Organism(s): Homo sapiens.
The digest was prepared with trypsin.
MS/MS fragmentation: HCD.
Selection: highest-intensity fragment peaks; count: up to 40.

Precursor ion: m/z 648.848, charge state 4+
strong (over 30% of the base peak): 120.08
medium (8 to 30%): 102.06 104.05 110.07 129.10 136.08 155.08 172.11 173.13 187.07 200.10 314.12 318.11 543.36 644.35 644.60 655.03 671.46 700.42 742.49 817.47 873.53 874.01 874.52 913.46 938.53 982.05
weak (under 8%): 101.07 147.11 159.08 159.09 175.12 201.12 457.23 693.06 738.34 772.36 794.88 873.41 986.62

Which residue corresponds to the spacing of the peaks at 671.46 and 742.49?
The match is alanine (A): gap 71.03, residue mass 71.04.

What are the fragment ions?
101.07 a1, 102.06 immonium E, 104.05 immonium M, 110.07 immonium H, 120.08 immonium F, 136.08 immonium Y, 159.08 int GE-CO, 172.11 a2, 173.13 int LS-CO, 175.12 y1, 187.07 int GE, 200.10 b2, 201.12 int LS, 314.12 b3-NH3, 318.11 int MGE, 543.36 y5, 644.35 parent-H2O++++, 644.60 parent-NH3++++, 655.03 y17+++, 671.46 y6, 700.42 y12++, 738.34 b13-H2O++, 742.49 y7, 794.88 b14-H2O++, 817.47 y14++, 873.53 y8, 874.01 y15++, 938.53 y16++, 982.05 y17++, 986.62 y9

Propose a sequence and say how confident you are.
QAMGELSELSFHYLIMAKGVIVR (prob. 0.99)

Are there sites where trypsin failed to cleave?
Yes, 1: after K18.